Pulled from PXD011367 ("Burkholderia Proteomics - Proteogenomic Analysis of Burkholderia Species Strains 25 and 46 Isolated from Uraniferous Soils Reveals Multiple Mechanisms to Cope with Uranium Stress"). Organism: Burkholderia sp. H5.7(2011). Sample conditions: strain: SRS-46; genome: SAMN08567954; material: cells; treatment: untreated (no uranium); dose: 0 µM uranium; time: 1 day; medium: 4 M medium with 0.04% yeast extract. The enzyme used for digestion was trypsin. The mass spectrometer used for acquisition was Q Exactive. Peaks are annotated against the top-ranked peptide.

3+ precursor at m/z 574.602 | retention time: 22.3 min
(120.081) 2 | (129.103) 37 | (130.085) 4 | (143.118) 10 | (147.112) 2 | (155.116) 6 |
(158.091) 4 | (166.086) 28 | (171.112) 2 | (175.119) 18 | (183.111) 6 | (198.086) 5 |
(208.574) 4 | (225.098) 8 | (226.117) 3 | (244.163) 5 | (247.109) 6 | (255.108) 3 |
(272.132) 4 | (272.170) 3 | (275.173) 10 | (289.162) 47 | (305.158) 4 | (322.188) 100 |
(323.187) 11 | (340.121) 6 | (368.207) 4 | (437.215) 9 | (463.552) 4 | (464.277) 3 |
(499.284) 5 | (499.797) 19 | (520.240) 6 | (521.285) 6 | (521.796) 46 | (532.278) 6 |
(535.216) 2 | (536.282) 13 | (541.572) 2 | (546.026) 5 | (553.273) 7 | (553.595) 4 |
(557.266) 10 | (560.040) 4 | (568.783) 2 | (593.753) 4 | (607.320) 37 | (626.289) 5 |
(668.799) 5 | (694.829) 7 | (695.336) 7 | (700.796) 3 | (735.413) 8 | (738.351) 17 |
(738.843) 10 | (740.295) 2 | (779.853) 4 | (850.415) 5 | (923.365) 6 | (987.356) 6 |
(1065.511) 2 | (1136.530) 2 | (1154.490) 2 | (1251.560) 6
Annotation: 120.081 -> immonium F, 158.091 -> y1-NH3+, 175.119 -> y1+, 183.111 -> b2-CH4SO+, 247.109 -> b2+, 305.158 -> y2-NH3+, 322.188 -> y2+, 340.121 -> internal SHD, 368.207 -> y6++, 437.215 -> y3+, 463.552 -> y12+++, 536.282 -> y4+, 568.783 -> y10++, 593.753 -> b11++, 607.320 -> y5+, 626.289 -> y11++, 694.829 -> y12++, 695.336 -> y12++ 13C, 700.796 -> b13++, 735.413 -> y6+, 738.351 -> y13++, 740.295 -> b7-H2O+, 1065.511 -> y9+
Peptide candidates:
1. VM[+15.9949]SHDATNDKAVDFR (99%)
Mods: oxidation on M2
Calculated mass: 1720.7839 Da
Matched intensity: 43%
Measured neutral mass: 1720.784 Da